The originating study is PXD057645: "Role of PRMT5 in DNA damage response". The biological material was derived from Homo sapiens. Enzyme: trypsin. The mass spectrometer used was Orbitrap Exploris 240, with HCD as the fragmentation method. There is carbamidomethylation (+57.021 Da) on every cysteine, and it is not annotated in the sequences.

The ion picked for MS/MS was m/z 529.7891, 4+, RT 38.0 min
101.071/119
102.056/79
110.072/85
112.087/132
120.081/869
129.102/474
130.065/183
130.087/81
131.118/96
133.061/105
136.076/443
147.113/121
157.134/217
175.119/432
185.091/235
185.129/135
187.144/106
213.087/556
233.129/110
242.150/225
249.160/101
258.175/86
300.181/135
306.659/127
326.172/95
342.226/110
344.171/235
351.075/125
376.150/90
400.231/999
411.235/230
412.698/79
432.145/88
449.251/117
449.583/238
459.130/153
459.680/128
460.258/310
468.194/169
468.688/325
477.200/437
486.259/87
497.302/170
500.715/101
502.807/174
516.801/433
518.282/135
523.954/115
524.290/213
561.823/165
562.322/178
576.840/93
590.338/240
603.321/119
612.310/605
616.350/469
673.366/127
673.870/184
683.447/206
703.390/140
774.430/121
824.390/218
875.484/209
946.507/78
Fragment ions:
| m/z | ion |
|---|---|
| 175.119 | y(1) +R |
| 400.231 | y(3) +PQ |
| 612.310 | y(5) +PD |
| 306.659 | y(5)++ |
| 824.390 | y(7) +PD |
| 412.698 | y(7)++ |
| 460.258 | b(9)++ |
| 516.801 | b(10)++ +L |
| 590.338 | b(11)++ +F |
| 774.430 | b(8)-NH3 |
| 326.172 | int. LPD |
| 101.071 | immonium Q |
| 112.087 | immonium R-NH3 |
| 120.081 | immonium F |
Proposed peptides:
1) KSPRPAGPQLFLPDPDPQR (90%)
Mods: none; Elemental formula: C95H150N28O27; Matched intensity: 35%; Neutral mass: 2115.127 Da